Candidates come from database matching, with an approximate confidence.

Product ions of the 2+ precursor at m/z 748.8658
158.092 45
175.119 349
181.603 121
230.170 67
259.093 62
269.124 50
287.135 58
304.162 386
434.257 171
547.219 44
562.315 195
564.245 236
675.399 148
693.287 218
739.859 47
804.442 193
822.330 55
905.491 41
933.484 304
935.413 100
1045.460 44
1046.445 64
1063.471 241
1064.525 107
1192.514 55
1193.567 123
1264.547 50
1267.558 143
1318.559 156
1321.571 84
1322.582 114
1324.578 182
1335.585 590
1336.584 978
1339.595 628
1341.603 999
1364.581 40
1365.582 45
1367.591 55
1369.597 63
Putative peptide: [TMTpro]-EQLEEMEER
Probability: 0.99
Chemical formula: C55[13C]7H102N14[15N]2O24S; Precursor error: +1.4 ppm; Matched intensity: 42%; Bond coverage: 8 of 8; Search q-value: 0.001; Measured neutral mass: 1495.717 Da; Order taken from the database: none
Peaks accounted for:
304.162	y2
175.119	y1
933.484	b5
1063.471	y8
564.245	y4
693.287	y5
562.315	b2
804.442	b4
434.257	b1
675.399	b3
1193.567	b7
1064.525	b6
935.413	y7
1046.445	y8-NH3
259.093	internal EE
287.135	y2-NH3
822.330	y6
739.859	prec-H2O 2+
158.092	y1-NH3
547.219	y4-NH3
1045.460	y8-H2O
905.491	a5

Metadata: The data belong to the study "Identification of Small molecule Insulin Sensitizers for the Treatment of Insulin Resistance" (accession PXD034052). The sample was sourced from Mus musculus. For digestion, trypsin was used. Spectra were recorded on Orbitrap Eclipse using HCD fragmentation.